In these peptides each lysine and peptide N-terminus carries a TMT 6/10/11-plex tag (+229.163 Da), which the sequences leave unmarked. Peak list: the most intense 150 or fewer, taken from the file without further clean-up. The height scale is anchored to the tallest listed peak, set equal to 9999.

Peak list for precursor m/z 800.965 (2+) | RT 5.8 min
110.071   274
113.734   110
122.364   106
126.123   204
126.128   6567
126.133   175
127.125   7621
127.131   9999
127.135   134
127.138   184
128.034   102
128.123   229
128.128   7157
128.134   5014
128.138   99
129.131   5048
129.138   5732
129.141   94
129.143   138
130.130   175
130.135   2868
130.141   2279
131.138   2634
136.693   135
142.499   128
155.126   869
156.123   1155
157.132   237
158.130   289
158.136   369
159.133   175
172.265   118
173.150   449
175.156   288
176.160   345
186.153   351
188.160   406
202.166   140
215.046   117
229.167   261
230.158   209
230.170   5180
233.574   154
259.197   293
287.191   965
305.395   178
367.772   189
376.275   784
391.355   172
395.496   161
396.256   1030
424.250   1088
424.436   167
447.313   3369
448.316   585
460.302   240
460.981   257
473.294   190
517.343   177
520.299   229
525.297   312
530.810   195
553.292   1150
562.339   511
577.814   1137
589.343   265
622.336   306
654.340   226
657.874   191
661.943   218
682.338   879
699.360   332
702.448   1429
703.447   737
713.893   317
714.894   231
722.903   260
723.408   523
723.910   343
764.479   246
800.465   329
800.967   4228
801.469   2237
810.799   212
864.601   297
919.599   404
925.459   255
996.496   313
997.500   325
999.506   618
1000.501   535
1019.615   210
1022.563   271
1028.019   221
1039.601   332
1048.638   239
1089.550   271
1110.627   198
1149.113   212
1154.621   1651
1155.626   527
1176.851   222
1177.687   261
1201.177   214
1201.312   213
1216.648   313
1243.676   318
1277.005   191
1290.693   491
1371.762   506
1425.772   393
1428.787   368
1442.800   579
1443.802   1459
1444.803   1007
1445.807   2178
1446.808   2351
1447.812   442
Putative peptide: GHEEKDAK (confidence 99%)
Modified residues: only the fixed ones
Monoisotopic mass: 1599.9189 Da
Intensity explained: 75%
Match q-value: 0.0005
Protein match: NADPH-dependent aldehyde reductase 1 (KIW84_030484, A0A9D4XPH4)
Location: 76-83
Observed mass: 1599.915 Da
Fragment matches:
- Imm-H, 110.071
- tag reporter, 126.123
- tag reporter, 126.128
- tag reporter, 126.133
- tag reporter, 127.125
- tag reporter, 127.131
- tag reporter, 127.135
- tag reporter, 127.138
- tag reporter, 128.123
- tag reporter, 128.128
- tag reporter, 128.134
- tag reporter, 128.138
- tag reporter, 129.131
- tag reporter, 129.138
- tag reporter, 129.141
- tag reporter, 129.143
- tag reporter, 130.130
- tag reporter, 130.135
- tag reporter, 130.141
- tag reporter, 131.138
- cleaved tag, 230.170
- a1, 259.197
- b1, 287.191
- y1, 376.275
- a2, 396.256
- b2, 424.250
- y2, 447.313
- y2 isotope, 448.316
- y4++, 460.302
- b5++, 520.299
- a3, 525.297
- b3, 553.292
- y3, 562.339
- b6++, 577.814
- y6++, 589.343
- a4, 654.340
- y7++, 657.874
- b4, 682.338
- prec++, 800.967
- prec++ isotope, 801.469
- y4, 919.599
- b5-NH3, 1022.563
- b5, 1039.601
- y5, 1048.638
- b6, 1154.621
- b6 isotope, 1155.626
- y6, 1177.687

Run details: This sample is of Lathyrus oleraceus subsp. oleraceus origin. Sample details: material: seed protein isolate. Protease for the digest: trypsin. MS/MS on Q Exactive, fragmentation by HCD.